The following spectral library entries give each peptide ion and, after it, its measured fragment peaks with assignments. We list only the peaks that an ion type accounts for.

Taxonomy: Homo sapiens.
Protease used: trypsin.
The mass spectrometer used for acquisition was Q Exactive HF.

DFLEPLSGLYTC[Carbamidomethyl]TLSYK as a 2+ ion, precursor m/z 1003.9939
BEGIN PEAKS
147.112/13% [y1]
183.150/38% [PL-CO internal]
197.129/5% [TL-H2O internal]
201.122/7% [LS internal]
211.144/20% [PL internal]
215.138/9% [TL internal]
235.109/61% [a2]
261.158/5% [FL internal]
263.104/100% [b2]
355.201/8% [PLSG internal]
376.185/32% [b3]
397.208/11% [y3]
505.239/5% [b4]
510.299/7% [y4]
611.336/9% [y5]
771.381/6% [y6]
872.406/15% [y7]
1035.483/25% [y8]
1148.574/5% [y9]
1205.596/14% [y10]
1292.631/23% [y11]
1405.687/6% [y12]
1502.761/29% [y13]
END PEAKS
Estimated probability: 0.99